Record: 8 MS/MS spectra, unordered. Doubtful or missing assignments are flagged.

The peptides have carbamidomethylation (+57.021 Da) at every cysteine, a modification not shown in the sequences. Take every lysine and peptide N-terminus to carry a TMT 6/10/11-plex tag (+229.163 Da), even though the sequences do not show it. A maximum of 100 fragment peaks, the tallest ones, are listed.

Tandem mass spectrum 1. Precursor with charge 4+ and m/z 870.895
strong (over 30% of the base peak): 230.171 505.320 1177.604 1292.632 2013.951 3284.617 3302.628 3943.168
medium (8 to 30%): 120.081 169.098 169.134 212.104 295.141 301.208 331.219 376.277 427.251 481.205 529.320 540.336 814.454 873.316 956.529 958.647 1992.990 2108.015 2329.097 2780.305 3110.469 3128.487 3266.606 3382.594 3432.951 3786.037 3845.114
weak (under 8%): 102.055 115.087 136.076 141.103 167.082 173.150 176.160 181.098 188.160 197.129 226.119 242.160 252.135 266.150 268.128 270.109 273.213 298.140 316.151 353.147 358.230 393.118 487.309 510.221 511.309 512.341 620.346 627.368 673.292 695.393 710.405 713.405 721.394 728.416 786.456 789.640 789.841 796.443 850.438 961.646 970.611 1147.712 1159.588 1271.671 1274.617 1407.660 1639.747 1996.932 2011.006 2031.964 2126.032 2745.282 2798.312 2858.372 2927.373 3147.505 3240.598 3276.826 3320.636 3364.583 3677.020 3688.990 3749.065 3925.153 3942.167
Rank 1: AGS[Phospho]ISTLDSLDFARYS[Phospho]DDGNRETDEK 90%
Intensity explained: 37%
Protein match: RAB11-binding protein RELCH (RELCH, Q9P260)
Position in protein: 178-203
Annotation: 102.055 = imm(E) | 120.081 = imm(F) | 136.076 = imm(Y) | 230.171 = whole tag | 273.213 = a1 | 298.140 = LDS-H2O internal | 301.208 = b1 | 316.151 = LDS internal | 358.230 = b2 | 376.277 = y1 | 427.251 = b3-H3PO4 | 487.309 = y2-H2O | 505.320 = y2 | 540.336 = b4-H3PO4 | 620.346 = y3 | 627.368 = b5-H3PO4 | 721.394 = y4 | 728.416 = b6-H3PO4 | 850.438 = y5 | 956.529 = b8-H3PO4 | 1159.588 = y8-H2O | 1177.604 = y8 | 1271.671 = b11-H3PO4 | 1274.617 = y9-H2O | 1292.632 = y9 | 1407.660 = y10 | 1639.747 = y12-H3PO4 | 2013.951 = y15-H3PO4 | 2329.097 = y18-H3PO4 | 2745.282 = y22-H3PO4 | 2858.372 = y23-H3PO4

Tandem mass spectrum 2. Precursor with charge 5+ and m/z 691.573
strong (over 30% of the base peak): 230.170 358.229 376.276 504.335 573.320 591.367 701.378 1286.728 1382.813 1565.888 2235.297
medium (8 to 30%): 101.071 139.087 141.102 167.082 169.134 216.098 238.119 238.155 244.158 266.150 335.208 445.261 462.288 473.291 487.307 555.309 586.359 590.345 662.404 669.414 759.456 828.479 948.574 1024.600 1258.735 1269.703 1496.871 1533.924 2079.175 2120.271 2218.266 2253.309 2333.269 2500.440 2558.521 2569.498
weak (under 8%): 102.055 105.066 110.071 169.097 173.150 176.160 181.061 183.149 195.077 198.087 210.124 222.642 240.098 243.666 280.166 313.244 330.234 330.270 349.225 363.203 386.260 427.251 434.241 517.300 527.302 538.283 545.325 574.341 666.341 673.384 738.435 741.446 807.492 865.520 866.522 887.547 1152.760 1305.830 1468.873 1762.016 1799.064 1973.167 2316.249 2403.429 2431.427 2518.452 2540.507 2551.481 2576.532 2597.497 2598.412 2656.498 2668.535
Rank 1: QSQQPMKPIS[Phospho]PVKDPVS[Phospho]PASQK 99%
Intensity explained: 58%
Protein match: TP53-binding protein 1 (TP53BP1, Q12888)
Position in protein: 1085-1106
Annotation: 101.071 = imm(Q) | 141.102 = PA-CO internal | 169.097 = PA internal | 198.087 = SQ-H2O internal | 216.098 = SQ internal | 230.170 = whole tag | 244.158 = y2-NH3++ | 330.234 = a1 | 358.229 = b1 | 376.276 = y1 | 427.251 = b2-H2O | 445.261 = b2 | 473.291 = KD internal | 487.307 = y2-NH3 | 504.335 = y2 | 545.325 = a3 | 555.309 = b3-H2O | 573.320 = b3 | 574.341 = y3-NH3 | 586.359 = PMK internal | 591.367 = y3 | 662.404 = y4 | 669.414 = PVKD internal | 673.384 = a4 | 701.378 = b4 | 741.446 = y5-H2O | 759.456 = y5 | 828.479 = y6-H3PO4 | 1024.600 = y8-H3PO4 | 1258.735 = a7 | 1269.703 = b7-NH3 | 1286.728 = b7 | 1468.873 = a9 | 1496.871 = b9 | 1565.888 = b10-H3PO4 | 1762.016 = b12-H3PO4

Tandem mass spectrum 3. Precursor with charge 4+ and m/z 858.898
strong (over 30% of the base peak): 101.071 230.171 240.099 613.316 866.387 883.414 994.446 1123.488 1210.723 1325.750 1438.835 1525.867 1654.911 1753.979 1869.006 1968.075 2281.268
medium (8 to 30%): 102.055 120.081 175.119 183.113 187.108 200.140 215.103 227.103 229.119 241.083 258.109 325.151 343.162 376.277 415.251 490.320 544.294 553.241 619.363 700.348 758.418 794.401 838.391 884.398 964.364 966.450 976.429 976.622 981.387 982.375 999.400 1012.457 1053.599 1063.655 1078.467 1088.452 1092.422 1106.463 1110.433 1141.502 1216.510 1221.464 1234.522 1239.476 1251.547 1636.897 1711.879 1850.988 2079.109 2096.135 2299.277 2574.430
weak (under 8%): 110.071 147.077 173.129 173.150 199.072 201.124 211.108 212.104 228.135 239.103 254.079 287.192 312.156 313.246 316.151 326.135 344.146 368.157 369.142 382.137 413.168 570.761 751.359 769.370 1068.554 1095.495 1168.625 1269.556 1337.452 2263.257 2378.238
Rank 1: GQES[Phospho]SS[Phospho]DQEQVDVESIDFSKENK 75% or GQESS[Phospho]S[Phospho]DQEQVDVESIDFSKENK 20%
Protein match: Chromosome alignment-maintaining phosphoprotein 1 (CHAMP1, Q96JM3)
Position in protein: 648-670
Annotation, assuming the first: 101.071 = imm(Q) | 102.055 = imm(E) | 120.081 = imm(F) | 173.129 = SI-CO internal | 183.113 = SI-H2O internal | 187.108 = VD-CO internal | 200.140 = QV-CO internal | 201.124 = SI internal | 211.108 = VE-H2O internal | 215.103 = VD internal | 228.135 = QV internal | 229.119 = VE internal | 230.171 = whole tag | 240.099 = QE-H2O internal | 258.109 = QE internal | 287.192 = b1 | 316.151 = VES internal | 326.135 = DVE-H2O internal | 343.162 = QVD internal | 344.146 = DVE internal | 376.277 = y1 | 415.251 = b2 | 490.320 = y2 | 544.294 = b3 | 613.316 = b4-H3PO4 | 619.363 = y3 | 700.348 = b5-H3PO4 | 976.622 = y4 | 982.375 = b7-H3PO4 | 1063.655 = y5 | 1110.433 = b8-H3PO4 | 1210.723 = y6 | 1239.476 = b9-H3PO4 | 1325.750 = y7 | 1337.452 = b9 | 1438.835 = y8 | 1525.867 = y9 | 1636.897 = y10-H2O | 1654.911 = y10 | 1753.979 = y11 | 1850.988 = y12-H2O | 1869.006 = y12 | 1968.075 = y13 | 2079.109 = y14-NH3 | 2096.135 = y14

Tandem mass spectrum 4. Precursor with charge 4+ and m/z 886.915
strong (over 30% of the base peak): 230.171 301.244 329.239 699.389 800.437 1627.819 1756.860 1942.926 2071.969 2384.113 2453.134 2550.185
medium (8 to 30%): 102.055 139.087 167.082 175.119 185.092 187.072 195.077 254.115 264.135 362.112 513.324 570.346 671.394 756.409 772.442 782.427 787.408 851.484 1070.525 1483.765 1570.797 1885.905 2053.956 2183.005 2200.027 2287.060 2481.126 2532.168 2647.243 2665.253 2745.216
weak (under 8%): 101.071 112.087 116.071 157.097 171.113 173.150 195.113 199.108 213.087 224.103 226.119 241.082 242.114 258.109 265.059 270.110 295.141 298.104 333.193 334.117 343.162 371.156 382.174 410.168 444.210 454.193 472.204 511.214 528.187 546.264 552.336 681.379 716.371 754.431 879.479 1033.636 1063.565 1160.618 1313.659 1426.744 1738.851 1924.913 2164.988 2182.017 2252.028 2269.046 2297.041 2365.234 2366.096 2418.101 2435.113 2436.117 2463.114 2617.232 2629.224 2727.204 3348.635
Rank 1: VPSGETPPS[Phospho]PSQEGEEGSGLSRPGEAGLGGQER 98%
Intensity explained: 82%
Protein match: Zinc finger protein 219 (ZNF219, Q9P2Y4)
Position in protein: 690-722
Annotation: 101.071 = imm(Q) | 102.055 = imm(E) | 112.087 = imm(R-NH3) | 157.097 = PS-CO internal | 167.082 = PS-H2O internal | 171.113 = GL internal | 175.119 = y1 | 185.092 = PS internal | 187.072 = GE internal | 195.113 = PP internal | 199.108 = TP internal | 224.103 = PSG-H2O internal | 230.171 = whole tag | 242.114 = PSG internal | 258.109 = QE internal | 265.059 = PS[Phospho] internal | 301.244 = a1 | 329.239 = b1 | 362.112 = PPS[Phospho] internal | 371.156 = PSGE internal | 472.204 = PSGET internal | 513.324 = b3 | 546.264 = y5 | 552.336 = b4-H2O | 570.346 = b4 | 671.394 = a5 | 681.379 = b5-H2O | 699.389 = b5 | 716.371 = y7 | 772.442 = a6 | 782.427 = b6-H2O | 787.408 = y8 | 800.437 = b6 | 879.479 = b7-H2O | 1063.565 = b9-H3PO4 | 1070.525 = y11 | 1160.618 = b10-H3PO4 | 1313.659 = y13 | 1426.744 = y14 | 1483.765 = y15 | 1570.797 = y16 | 1627.819 = y17 | 1738.851 = y18-H2O | 1756.860 = y18 | 1885.905 = y19 | 1924.913 = y20-H2O | 1942.926 = y20 | 2053.956 = y21-H2O | 2071.969 = y21 | 2182.017 = y22-H2O | 2183.005 = y22-NH3 | 2200.027 = y22 | 2269.046 = y23-H2O | 2287.060 = y23 | 2366.096 = y24-H2O | 2384.113 = y24 | 2453.134 = y25-H3PO4 | 2550.185 = y26-H3PO4 | 2629.224 = b24 | 2647.243 = y27-H3PO4 | 2727.204 = y27-H2O | 2745.216 = y27

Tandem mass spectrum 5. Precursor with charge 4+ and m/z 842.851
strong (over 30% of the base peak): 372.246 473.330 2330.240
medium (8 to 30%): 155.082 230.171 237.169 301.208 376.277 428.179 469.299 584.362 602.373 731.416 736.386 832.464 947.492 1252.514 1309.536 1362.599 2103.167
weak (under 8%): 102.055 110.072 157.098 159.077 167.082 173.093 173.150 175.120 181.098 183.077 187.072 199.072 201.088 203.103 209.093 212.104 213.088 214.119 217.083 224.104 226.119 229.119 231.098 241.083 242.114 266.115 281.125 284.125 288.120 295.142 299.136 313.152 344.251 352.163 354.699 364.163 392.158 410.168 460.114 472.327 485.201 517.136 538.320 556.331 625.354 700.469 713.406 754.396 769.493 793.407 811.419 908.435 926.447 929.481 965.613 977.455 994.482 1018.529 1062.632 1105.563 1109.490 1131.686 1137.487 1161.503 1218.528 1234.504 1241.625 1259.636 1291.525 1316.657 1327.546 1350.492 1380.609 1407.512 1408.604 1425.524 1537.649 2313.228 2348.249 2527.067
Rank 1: AAPSS[Phospho]EGDS[Phospho]CDGVEATEGPGSADTEEPK 90% or AAPSS[Phospho]EGDSCDGVEAT[Phospho]EGPGSADTEEPK 5%
Intensity explained: 62%
Protein match: Homeobox protein cut-like 1 (CUX1, P39880)
Position in protein: 1329-1356
Annotation, assuming the first: 102.055 = imm(E) | 155.082 = GP internal | 157.098 = GV internal | 159.077 = SA internal | 173.093 = AT internal | 183.077 = EA-H2O internal | 187.072 = EG internal | 199.072 = DT-H2O internal | 201.088 = EA internal | 203.103 = TE-CO internal | 212.104 = GPG internal | 213.088 = TE-H2O internal | 217.083 = DT internal | 224.104 = PGS-H2O internal | 229.119 = VE internal | 230.171 = whole tag | 231.098 = TE internal | 237.169 = y2++ | 242.114 = PGS internal | 266.115 = EGP-H2O internal | 284.125 = EGP internal | 288.120 = TEG internal | 299.136 = GPGS internal | 301.208 = b1 | 313.152 = PGSA internal | 344.251 = a2 | 372.246 = b2 | 376.277 = y1 | 428.179 = PGSAD internal | 469.299 = b3 | 473.330 = y2 | 538.320 = b4-H2O | 556.331 = b4 | 584.362 = y3-H2O | 602.373 = y3 | 625.354 = b5-H3PO4 | 713.406 = y4-H2O | 731.416 = y4 | 754.396 = b6-H3PO4 | 811.419 = b7-H3PO4 | 832.464 = y5 | 926.447 = b8-H3PO4 | 929.481 = y6-H2O | 947.492 = y6 | 1018.529 = y7 | 1105.563 = y8 | 1241.625 = y10-H2O | 1259.636 = y10 | 1316.657 = y11 | 1425.524 = b12-H3PO4

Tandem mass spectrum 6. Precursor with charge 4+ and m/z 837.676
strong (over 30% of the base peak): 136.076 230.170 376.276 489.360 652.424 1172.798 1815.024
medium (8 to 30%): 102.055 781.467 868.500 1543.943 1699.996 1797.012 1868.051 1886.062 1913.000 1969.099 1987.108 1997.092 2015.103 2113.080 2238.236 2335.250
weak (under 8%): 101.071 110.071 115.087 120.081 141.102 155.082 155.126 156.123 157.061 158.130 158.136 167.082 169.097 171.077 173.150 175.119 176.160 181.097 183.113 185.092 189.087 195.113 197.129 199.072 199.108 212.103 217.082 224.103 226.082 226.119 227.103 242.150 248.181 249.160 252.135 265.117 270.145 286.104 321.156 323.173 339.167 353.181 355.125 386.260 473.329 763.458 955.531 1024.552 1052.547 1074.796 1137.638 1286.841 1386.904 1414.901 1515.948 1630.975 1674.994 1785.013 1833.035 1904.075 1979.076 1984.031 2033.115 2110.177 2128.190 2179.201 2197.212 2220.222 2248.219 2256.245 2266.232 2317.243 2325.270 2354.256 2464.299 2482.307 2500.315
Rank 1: LKKDNQESS[Phospho]DAELS[Phospho]SSEYIK 80% or LKKDNQES[Phospho]SDAELS[Phospho]SSEYIK 15%
Protein match: Chromosome alignment-maintaining phosphoprotein 1 (CHAMP1, Q96JM3)
Position in protein: 619-638
Annotation, assuming the first: 101.071 = imm(Q) | 102.055 = imm(E) | 136.076 = imm(Y) | 189.087 = ES-CO internal | 199.072 = ES-H2O internal | 217.082 = ES internal | 230.170 = whole tag | 376.276 = y1 | 489.360 = y2 | 652.424 = y3 | 763.458 = y4-H2O | 781.467 = y4 | 868.500 = y5 | 955.531 = y6 | 1024.552 = y7-H3PO4 | 1137.638 = y8-H3PO4 | 1172.798 = b4 | 1286.841 = b5 | 1386.904 = a6 | 1414.901 = b6 | 1515.948 = a7 | 1543.943 = b7 | 1630.975 = b8 | 1699.996 = b9-H3PO4 | 1815.024 = b10-H3PO4 | 1886.062 = b11-H3PO4 | 1913.000 = b10 | 1984.031 = b11 | 2015.103 = b12-H3PO4 | 2113.080 = b12 | 2128.190 = b13-H3PO4

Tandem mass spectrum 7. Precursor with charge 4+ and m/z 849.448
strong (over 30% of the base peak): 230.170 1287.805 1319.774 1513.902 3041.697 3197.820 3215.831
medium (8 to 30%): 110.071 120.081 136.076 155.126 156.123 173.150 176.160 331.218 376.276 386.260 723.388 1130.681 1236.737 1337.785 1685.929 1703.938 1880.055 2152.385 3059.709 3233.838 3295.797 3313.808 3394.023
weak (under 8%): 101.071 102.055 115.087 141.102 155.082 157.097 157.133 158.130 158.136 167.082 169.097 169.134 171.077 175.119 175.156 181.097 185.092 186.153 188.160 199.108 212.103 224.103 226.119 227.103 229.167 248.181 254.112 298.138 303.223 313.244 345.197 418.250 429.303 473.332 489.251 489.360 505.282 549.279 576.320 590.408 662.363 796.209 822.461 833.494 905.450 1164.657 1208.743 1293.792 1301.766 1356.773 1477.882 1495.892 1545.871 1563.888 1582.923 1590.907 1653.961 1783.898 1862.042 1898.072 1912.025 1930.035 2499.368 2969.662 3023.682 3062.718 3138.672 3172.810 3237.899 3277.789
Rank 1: TSSAFVGKT[Phospho]PEAS[Phospho]PEPKDQTLK 99%
Intensity explained: 46%
Protein match: 26S proteasome non-ATPase regulatory subunit 1 (PSMD1, Q99460)
Position in protein: 303-324
Annotation: 101.071 = imm(Q) | 102.055 = imm(E) | 120.081 = imm(F) | 230.170 = whole tag | 298.138 = PEA internal | 303.223 = a1 | 331.218 = b1 | 376.276 = y1 | 418.250 = b2 | 489.360 = y2 | 505.282 = b3 | 576.320 = b4 | 590.408 = y3 | 723.388 = b5 | 822.461 = b6 | 833.494 = y5 | 1208.743 = a8 | 1236.737 = b8 | 1287.805 = y7 | 1319.774 = b9-H3PO4 | 1495.892 = y9-H2O | 1513.902 = y9 | 1545.871 = b11-H3PO4 | 1582.923 = y10-H3PO4 | 1653.961 = y11-H3PO4 | 1783.898 = b13-H3PO4 | 1880.055 = y13-H3PO4

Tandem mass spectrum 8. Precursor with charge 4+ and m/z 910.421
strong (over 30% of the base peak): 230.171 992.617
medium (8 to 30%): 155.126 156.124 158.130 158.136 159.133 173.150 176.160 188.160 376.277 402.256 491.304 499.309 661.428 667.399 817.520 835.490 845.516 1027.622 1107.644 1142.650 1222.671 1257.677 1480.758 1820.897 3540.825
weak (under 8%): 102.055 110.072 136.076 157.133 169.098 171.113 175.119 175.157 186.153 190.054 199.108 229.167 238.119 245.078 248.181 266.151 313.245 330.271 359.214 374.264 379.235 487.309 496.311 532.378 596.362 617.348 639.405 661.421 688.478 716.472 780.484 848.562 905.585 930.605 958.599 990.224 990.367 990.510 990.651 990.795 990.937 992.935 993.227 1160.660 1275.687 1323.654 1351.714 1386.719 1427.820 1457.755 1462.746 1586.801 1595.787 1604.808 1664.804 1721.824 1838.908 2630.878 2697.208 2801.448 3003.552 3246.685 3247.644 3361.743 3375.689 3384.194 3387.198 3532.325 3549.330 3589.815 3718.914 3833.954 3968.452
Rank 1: TAPPALPTGYDSEEEEESRPM[Oxidation]SY[Phospho]DEKR 55% or TAPPALPTGYDSEEEEESRPM[Oxidation]S[Phospho]YDEKR 10% or TAPPALPTGYDSEEEEES[Phospho]RPM[Oxidation]SYDEKR 10% or TAPPALPTGY[Phospho]DSEEEEESRPM[Oxidation]SYDEKR 5%
Protein match: Bromodomain-containing protein 2 (BRD2, P25440)
Position in protein: 622-648
Annotation, assuming the first: 102.055 = imm(E) | 136.076 = imm(Y) | 175.119 = y1 | 230.171 = whole tag | 374.264 = a2 | 402.256 = b2 | 499.309 = b3 | 532.378 = y2 | 596.362 = b4 | 639.405 = a5 | 661.421 = y3 | 667.399 = b5 | 780.484 = b6 | 990.937 = y13++

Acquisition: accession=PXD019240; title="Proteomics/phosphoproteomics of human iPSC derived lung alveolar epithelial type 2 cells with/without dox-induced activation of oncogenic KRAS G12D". Source species: Homo sapiens. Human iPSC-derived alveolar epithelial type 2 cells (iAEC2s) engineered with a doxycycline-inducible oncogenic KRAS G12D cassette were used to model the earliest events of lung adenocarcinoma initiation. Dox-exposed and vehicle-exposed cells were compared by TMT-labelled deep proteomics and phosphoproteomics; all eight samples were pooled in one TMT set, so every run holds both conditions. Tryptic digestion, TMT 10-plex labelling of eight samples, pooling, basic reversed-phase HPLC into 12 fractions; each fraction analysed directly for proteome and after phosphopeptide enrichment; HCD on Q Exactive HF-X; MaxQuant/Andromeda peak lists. Proteolysis was carried out with trypsin. Which instrument? Q Exactive HF-X. Fragment peaks have been charge-reduced to 1+ wherever their charge could be determined.